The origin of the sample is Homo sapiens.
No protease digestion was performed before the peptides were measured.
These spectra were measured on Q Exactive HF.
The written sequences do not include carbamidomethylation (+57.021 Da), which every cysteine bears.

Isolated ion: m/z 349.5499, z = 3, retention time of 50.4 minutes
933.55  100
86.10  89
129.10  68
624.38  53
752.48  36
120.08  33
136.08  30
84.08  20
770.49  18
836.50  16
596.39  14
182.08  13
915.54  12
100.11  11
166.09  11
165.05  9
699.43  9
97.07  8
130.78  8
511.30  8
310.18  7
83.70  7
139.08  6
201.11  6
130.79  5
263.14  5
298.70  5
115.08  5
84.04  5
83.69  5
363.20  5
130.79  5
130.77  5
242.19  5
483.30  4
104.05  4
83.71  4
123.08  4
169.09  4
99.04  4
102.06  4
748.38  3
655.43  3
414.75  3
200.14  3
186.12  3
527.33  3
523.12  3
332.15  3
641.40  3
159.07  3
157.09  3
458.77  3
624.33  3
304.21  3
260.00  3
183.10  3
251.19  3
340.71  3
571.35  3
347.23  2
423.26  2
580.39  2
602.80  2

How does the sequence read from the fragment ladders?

Precursor neutral mass is 1045.628 Da (m/z 349.5499, charge state 3+).

y ladder from the C-terminus, baseline water + proton = 19.018:
y1 182.08: +163.06 = Y
y2 310.18: +128.10 = K
y3 423.26: +113.08 = L/I
y 836.50: +413.24 = an unread stretch
y 933.55: +97.05 = P
Difference between MH+ and the last y ion: 113.09 = L/I

b ions: N-terminus first, starting mass one proton (1.007):
b 511.30: +510.29 = an unread stretch
b 624.38: +113.08 = L/I
What is left from the last b ion to MH+ less water: 404.24 = an unread stretch

Given the precursor mass, the b ion at 511.30 and the y ion at 836.50 break bonds that are 300.16 apart: an unread stretch

Reading, N- to C-terminus: LP[300.16]LLKY (unresolved stretches are given as masses). Each L may be isoleucine.

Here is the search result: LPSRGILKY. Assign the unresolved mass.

- SRG: calculated 300.155, observed 300.16
Peptide mass: 1045.628 Da (calculated).

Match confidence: 0.99
Matched peaks:
84.08 → imm. K-NH3
86.10 → imm. L/I
136.08 → imm. Y
182.08 → y1
242.19 → internal-LK
310.18 → y2
423.26 → y3
458.77 → y8-NH3^2
483.30 → a5
511.30 → b5
596.39 → a6
624.38 → b6
836.50 → y7
915.54 → y8-H2O
933.55 → y8